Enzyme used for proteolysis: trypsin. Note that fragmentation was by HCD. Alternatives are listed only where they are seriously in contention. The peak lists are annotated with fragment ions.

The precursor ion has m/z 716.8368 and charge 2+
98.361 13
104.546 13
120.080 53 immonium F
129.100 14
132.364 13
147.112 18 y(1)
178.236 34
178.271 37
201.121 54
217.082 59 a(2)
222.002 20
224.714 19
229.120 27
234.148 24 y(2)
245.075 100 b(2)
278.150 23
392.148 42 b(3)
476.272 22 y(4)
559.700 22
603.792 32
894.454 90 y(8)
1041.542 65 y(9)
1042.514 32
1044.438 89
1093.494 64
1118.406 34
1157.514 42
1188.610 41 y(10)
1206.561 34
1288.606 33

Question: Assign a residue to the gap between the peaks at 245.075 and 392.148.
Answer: The match is phenylalanine (F): gap 147.073, residue mass 147.068.

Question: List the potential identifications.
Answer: DEFFTSMVLESK
Certainty: firm
Close rivals: n/a

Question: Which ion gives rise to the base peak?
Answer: The signal at m/z 245.075 is annotated b(2): the first 2 residues (DE), charge 1+.

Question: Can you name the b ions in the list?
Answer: b2 and b3.